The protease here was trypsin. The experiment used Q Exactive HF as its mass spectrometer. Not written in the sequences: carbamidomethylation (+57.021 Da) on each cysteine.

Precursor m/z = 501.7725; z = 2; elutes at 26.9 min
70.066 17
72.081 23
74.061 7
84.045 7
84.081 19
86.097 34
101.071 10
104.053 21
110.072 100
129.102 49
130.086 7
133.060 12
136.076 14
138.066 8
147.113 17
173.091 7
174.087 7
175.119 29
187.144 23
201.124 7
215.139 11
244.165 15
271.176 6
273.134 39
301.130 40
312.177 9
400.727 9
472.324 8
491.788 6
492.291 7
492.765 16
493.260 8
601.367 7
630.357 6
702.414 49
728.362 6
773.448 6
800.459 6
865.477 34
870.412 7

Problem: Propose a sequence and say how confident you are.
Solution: HYTEAILR
Probability: 0.99

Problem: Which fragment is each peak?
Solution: [(74.061, "immonium T"), (84.045, "immonium E-H2O"), (86.097, "immonium L/I"), (110.072, "immonium H"), (136.076, "immonium Y"), (175.119, "y1"), (271.176, "y2-NH3"), (273.134, "a2"), (301.130, "b2"), (472.324, "y4"), (492.765, "p-H2O 2+"), (493.260, "p-NH3 2+"), (601.367, "y5"), (702.414, "y6"), (865.477, "y7")]

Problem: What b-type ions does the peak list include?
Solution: b2.